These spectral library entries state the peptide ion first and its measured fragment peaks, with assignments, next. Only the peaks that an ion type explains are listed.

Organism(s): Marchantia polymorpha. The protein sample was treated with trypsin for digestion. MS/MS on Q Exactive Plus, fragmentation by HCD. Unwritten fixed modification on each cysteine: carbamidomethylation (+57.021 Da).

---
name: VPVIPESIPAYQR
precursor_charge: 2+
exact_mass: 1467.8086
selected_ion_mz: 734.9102
mz: [136.075, 169.133, 175.118, 185.165, 197.128, 199.106, 213.159, 227.102, 268.201, 278.185, 296.196, 310.211, 314.134, 381.285, 409.209, 409.279, 427.217, 530.773, 587.314, 617.299, 634.329, 685.375, 747.419, 834.445, 963.485, 1060.539, 1173.621, 1272.691]
intensity: [2, 13, 3, 3, 42, 1, 2, 3, 3, 2, 45, 23, 2, 18, 1, 18, 2, 9, 3, 2, 12, 2, 2, 6, 4, 100, 8, 6]
ion: ["Y immonium", "a(2)", "y(1)", "internal-VI-28", "b(2)", "internal-PE-28", "internal-VI", "internal-PE", "a(3)", "b(3)-18", "b(3)", "internal-PVI", "internal-PES", "a(4)", "y(7)-17^2+", "b(4)", "internal-IPES", "y(9)^2+", "y(10)^2+", "y(5)-17", "y(5)", "y(12)^2+", "y(6)", "y(7)", "y(8)", "y(9)", "y(10)", "y(11)"]
P(correct): 99%

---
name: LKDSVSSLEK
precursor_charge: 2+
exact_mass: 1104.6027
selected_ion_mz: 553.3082
mz: [102.055, 129.102, 130.086, 147.113, 225.160, 242.186, 258.145, 276.155, 357.212, 389.241, 476.272, 488.253, 496.766, 563.302, 662.374, 749.407, 846.422, 864.429, 992.522]
intensity: [2, 100, 6, 11, 3, 12, 4, 4, 5, 2, 2, 4, 29, 8, 3, 12, 4, 57, 4]
ion: ["E immonium", "y(1)-18", "y(1)-17", "y(1)", "b(2)-17", "b(2)", "y(2)-18", "y(2)", "b(3)", "y(3)", "y(4)", "y(9)-17^2+", "y(9)^2+", "y(5)", "y(6)", "y(7)", "y(8)-18", "y(8)", "y(9)"]
P(correct): 99%

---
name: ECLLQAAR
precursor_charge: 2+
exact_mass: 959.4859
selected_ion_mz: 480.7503
mz: [102.055, 175.119, 199.180, 227.175, 246.156, 262.085, 272.069, 290.080, 317.193, 385.153, 403.163, 427.241, 428.224, 445.251, 498.235, 541.307, 558.335, 671.418]
intensity: [10, 25, 7, 5, 16, 6, 64, 30, 41, 50, 9, 7, 14, 97, 6, 5, 100, 80]
ion: ["a(1)", "y(1)", "internal-LL-28", "internal-LL", "y(2)", "a(2)", "b(2)-18", "b(2)", "y(3)", "b(3)-18", "b(3)", "y(4)-18", "y(4)-17", "y(4)", "b(4)-18", "y(5)-17", "y(5)", "y(6)"]
P(correct): 99%

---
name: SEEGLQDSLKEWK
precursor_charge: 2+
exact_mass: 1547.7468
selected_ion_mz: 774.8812
mz: [101.071, 129.102, 130.086, 147.112, 159.090, 189.087, 217.081, 333.191, 403.145, 444.222, 462.236, 602.318, 657.831, 666.840, 765.874, 790.444, 905.463, 1016.490, 1033.518, 1203.615, 1332.660, 1402.632]
intensity: [17, 39, 27, 52, 18, 53, 100, 60, 38, 21, 27, 43, 20, 49, 35, 45, 31, 37, 53, 57, 18, 21]
ion: ["Q immonium", "y(1)-18", "y(1)-17", "y(1)", "W immonium", "a(2)", "b(2)", "y(2)", "b(4)", "y(3)-18", "y(3)", "y(10)^2+", "y(11)-18^2+", "y(11)^2+", "precursor-18^2+", "y(6)", "y(7)", "y(8)-17", "y(8)", "y(10)", "y(11)", "b(12)"]
P(correct): 99%

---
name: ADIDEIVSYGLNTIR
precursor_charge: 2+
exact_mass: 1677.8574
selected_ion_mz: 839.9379
mz: [136.075, 175.118, 201.122, 229.118, 245.075, 300.155, 358.160, 415.182, 544.222, 673.396, 836.453, 923.488, 1022.557, 1135.630, 1264.672, 1379.692]
intensity: [39, 20, 13, 14, 13, 13, 20, 13, 37, 35, 29, 81, 100, 21, 12, 18]
ion: ["Y immonium", "y(1)", "internal-DI-28", "internal-DI", "internal-DE", "b(3)", "internal-IDE", "b(4)", "b(5)", "y(6)", "y(7)", "y(8)", "y(9)", "y(10)", "y(11)", "y(12)"]
P(correct): 99%

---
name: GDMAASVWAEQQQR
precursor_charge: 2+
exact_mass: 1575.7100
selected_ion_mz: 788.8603
mz: [104.053, 175.118, 203.084, 274.119, 303.176, 304.095, 375.131, 431.233, 446.166, 559.292, 614.258, 688.329, 759.368, 945.449, 1044.516, 1131.554, 1202.585]
intensity: [26, 15, 9, 7, 8, 22, 12, 8, 8, 17, 8, 19, 42, 100, 24, 39, 22]
ion: ["M immonium", "y(1)", "internal-MA", "internal-MAA", "y(2)", "b(3)", "b(4)", "y(3)", "b(5)", "y(4)", "b(7)-18", "y(5)", "y(6)", "y(7)", "y(8)", "y(9)", "y(10)"]
P(correct): 99%